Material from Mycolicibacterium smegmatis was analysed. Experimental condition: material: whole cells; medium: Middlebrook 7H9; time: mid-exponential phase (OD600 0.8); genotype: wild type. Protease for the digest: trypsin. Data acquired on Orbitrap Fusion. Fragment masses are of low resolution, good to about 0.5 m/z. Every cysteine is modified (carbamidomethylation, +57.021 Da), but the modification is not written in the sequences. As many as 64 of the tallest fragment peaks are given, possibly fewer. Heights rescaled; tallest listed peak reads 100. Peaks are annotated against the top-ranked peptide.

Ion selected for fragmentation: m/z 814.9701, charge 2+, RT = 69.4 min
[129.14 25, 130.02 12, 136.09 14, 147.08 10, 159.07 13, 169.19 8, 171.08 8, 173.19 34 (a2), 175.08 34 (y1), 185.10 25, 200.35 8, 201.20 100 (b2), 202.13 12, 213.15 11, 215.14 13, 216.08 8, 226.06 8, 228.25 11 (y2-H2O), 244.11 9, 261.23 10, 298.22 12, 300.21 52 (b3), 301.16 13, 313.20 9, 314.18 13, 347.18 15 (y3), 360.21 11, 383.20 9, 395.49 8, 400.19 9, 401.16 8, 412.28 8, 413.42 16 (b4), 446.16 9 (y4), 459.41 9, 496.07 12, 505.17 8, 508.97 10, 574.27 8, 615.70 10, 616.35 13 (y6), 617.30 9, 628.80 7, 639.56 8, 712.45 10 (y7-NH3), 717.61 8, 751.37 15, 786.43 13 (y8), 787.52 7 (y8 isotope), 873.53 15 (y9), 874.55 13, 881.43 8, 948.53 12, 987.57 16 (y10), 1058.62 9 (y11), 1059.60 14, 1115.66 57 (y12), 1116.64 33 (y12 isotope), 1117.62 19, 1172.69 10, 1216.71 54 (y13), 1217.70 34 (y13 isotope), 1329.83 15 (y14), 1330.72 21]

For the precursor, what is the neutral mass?
From (m/z − 1.00728) × 2 we get 1627.926 Da.

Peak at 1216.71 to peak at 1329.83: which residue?
The spacing of 113.12 matches leucine or isoleucine (L/I), whose residue mass is 113.08.

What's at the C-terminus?
Arginine (R).

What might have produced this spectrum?
TVVITGANSGLGLVTAR
Confidence: very high
Lower-ranked matches: nothing close